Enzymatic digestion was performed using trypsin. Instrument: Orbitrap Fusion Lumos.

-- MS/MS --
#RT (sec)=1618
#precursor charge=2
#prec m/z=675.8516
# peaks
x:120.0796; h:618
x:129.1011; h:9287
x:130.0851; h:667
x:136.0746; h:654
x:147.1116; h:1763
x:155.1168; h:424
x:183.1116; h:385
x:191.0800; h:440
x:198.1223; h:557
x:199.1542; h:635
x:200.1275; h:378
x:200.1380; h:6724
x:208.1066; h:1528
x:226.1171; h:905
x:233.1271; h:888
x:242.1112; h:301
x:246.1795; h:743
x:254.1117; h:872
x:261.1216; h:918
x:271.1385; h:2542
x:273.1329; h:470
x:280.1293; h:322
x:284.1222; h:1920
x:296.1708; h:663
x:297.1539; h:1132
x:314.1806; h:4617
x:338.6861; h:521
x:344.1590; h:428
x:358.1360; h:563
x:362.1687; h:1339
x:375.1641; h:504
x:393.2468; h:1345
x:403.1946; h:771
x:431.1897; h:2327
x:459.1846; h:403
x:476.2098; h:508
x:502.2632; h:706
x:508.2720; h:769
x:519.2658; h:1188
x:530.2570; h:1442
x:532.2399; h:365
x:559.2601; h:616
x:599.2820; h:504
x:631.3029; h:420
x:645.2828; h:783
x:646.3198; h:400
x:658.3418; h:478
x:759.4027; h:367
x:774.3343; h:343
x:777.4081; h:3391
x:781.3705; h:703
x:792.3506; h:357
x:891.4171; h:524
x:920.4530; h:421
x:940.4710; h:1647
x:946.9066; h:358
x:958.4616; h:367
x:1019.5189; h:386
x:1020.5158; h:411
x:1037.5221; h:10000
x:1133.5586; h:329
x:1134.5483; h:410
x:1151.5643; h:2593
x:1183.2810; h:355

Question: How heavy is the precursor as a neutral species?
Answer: Evaluating 2 × (m/z − 1.00728) gives 1349.689 Da.

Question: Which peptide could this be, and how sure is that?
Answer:
1) AKNPYTPADFVK, 0.99

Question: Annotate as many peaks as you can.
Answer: 1037.5221 [y_9], 129.1011 [y_1-H2O], 200.1380 [b_2], 314.1806 [b_3], 777.4081 [y_7], 1151.5643 [y_10], 431.1897 [int. PADF], 284.1222 [int. PAD], 147.1116 [y_1], 940.4710 [y_8], 530.2570 [int. PYTPA], 393.2468 [y_3], 362.1687 [int. PYT], 519.2658 [y_9 2+], 297.1539 [b_3-NH3], 261.1216 [int. PY], 233.1271 [int. PY-CO], 645.2828 [int. PYTPAD], 508.2720 [y_4], 246.1795 [y_2], 130.0851 [y_1-NH3], 296.1708 [b_3-H2O], 136.0746 [imm. Y], 120.0796 [imm. F], 338.6861 [y_6 2+], 476.2098 [int. NPYT], 375.1641 [int. NPY], 344.1590 [int. PYT-H2O], 1020.5158 [y_9-H2O isotope], 1134.5483 [y_10-NH3], 1019.5189 [y_9-H2O], 183.1116 [b_2-NH3], 759.4027 [y_7-H2O], 958.4616 [b_9], 1133.5586 [y_10-H2O]

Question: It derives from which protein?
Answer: Beta-lactamase peptidase family S12 (Fjoh_0500, A5FMN5), residues 148 to 159.

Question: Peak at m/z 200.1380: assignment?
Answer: m/z 200.1380: b_2, the first 2 residues (AK), charge 1+.

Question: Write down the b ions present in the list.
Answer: b2, b3 and b9.

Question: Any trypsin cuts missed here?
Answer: 1 in total, after K2.